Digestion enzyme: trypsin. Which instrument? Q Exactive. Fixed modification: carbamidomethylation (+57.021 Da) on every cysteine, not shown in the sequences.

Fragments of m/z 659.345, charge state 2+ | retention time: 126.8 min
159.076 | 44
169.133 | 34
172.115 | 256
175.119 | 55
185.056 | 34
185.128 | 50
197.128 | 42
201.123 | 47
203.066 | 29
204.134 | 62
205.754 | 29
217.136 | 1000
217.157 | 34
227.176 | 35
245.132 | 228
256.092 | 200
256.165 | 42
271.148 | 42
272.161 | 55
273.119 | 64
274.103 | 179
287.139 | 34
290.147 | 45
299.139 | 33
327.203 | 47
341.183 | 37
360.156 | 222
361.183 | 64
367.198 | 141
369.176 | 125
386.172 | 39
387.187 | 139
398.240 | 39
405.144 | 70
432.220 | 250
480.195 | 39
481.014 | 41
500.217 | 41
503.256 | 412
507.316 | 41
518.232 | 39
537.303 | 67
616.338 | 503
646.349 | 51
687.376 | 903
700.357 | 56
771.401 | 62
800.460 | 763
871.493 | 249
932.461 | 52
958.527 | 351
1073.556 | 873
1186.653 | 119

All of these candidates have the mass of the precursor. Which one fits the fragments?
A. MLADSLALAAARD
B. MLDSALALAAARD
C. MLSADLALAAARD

B; MLDSALALAAARD.

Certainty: confident
Fragment ions: y2 = 290.15 | y3 = 361.18 | y4 = 432.22 | y5 = 503.26 | y6 = 616.34 | y7 = 687.38 | y8 = 800.46 | y9 = 871.49 | y10 = 958.53 | y11 = 1073.56 | y12 = 1186.65 | b2 = 245.13 | b3 = 360.16 | b5 = 518.23 | y2-NH3 = 273.12 | b5-H2O = 500.22 | a2 = 217.14 | SA internal = 159.08 | DS-H2O internal = 185.06 | AL internal = 185.13 | DS internal = 203.07 | DSA-H2O internal = 256.09 | ALA internal = 256.17 | SAL internal = 272.16 | DSA internal = 274.10 | ALAA internal = 327.20 | LDSA internal = 387.19